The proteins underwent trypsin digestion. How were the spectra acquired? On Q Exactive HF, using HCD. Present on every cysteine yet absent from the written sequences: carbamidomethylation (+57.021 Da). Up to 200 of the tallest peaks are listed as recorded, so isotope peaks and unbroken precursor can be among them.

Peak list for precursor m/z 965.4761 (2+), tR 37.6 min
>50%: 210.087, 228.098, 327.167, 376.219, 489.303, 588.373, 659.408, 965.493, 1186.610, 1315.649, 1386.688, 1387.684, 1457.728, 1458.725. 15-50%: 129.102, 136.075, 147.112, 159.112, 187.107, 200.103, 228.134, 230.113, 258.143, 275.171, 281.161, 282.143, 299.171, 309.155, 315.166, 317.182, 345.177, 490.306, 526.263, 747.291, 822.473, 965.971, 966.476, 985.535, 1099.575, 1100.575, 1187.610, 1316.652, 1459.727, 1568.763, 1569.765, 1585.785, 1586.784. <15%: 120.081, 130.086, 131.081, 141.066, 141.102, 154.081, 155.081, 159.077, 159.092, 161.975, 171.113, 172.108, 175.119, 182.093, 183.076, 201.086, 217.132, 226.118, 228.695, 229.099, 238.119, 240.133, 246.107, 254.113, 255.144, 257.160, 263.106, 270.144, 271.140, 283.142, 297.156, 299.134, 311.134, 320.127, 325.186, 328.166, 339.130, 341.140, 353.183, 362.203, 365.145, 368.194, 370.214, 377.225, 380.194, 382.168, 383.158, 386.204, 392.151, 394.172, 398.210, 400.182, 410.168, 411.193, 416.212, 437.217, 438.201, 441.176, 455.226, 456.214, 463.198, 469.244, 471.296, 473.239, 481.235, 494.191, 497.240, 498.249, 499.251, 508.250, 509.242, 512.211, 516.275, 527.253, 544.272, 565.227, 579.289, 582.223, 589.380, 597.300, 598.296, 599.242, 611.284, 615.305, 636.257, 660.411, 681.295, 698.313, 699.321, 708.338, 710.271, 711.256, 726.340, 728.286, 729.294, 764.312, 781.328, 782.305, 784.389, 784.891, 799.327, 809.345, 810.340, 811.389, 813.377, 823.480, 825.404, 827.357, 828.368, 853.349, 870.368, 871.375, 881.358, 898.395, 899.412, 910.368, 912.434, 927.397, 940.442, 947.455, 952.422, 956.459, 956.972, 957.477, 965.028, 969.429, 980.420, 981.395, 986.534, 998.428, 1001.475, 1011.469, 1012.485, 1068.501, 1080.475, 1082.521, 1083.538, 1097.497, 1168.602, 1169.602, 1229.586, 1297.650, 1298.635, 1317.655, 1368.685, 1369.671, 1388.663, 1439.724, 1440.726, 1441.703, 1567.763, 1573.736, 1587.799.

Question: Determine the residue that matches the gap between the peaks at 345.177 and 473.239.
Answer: They sit 128.062 apart, and that matches glutamine (Q) (residue mass 128.059).

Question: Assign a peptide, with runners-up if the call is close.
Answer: GTSVQAAESNYYAVLTQK
Probability correct: 0.99

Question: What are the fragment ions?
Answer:
ion	m/z
y4	489.303
y12	1386.688
y13	1457.728
b3-H2O	228.098
y13 13C	1458.725
y11	1315.649
y3	376.219
y10	1186.610
y12 13C	1387.684
b4-H2O	327.167
y5	588.373
y6	659.408
y7	822.473
y11 13C	1316.652
y10 13C	1187.610
internal VQA	299.171
y14	1585.785
internal SV-CO	159.112
y1-H2O	129.102
y14 13C	1586.784
y14-NH3	1568.763
y9	1099.575
y8	985.535
internal QA	200.103
internal SVQ	315.166
internal VQ	228.134
a4	317.182
internal SV	187.107
y1	147.112
y2	275.171
y14-NH3 13C	1569.765
b4	345.177
y2-NH3	258.143
b6-H2O	526.263
y4 13C	490.306
y9 13C	1100.575
internal TQ	230.113
y13 13C2	1459.727
immonium Y	136.075
y7 13C	823.480
internal SVQ-H2O	297.156
b3	246.107
y14-H2O^2+	784.389
y6 13C	660.411
internal QAA	271.140
b6	544.272
b2	159.077
b5-H2O	455.226
y14-H2O^2+ 13C	784.891
y4-H2O	471.296
y13-H2O 13C	1440.726
y12-NH3	1369.671
y2-H2O	257.160
b7-H2O	597.300
y12-H2O	1368.685
y8 13C	986.534
y11-NH3	1298.635
y1-NH3	130.086
y13-H2O	1439.724
y5 13C	589.380
a2	131.081
y11-H2O	1297.650
b5	473.239
internal TSVQ	416.212
b7	615.305
internal SVQA	386.204
b8-H2O	726.340
y14-H2O	1567.763
b2-H2O	141.066
internal AE	201.086
y3 13C	377.225
internal QAAE	400.182
internal AE-H2O	183.076
b4-H2O 13C	328.166
y10-H2O 13C	1169.602
internal QA-CO	172.108
b3-H2O 13C	229.099
y10-H2O	1168.602
internal NYYA	512.211
internal SNY	365.145
y11 13C2	1317.655
internal AV	171.113
internal ESNY	494.191
internal YYAV	497.240
y14 13C2	1587.799
a6	516.275
internal NYY	441.176
b9-H2O	813.377

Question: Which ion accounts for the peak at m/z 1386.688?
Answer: Ion y12 is the peak at m/z 1386.688: the last 12 residues (AESNYYAVLTQK), charge 1+.

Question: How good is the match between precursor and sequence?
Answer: Expected m/z 965.4813; deviation -5.3 ppm.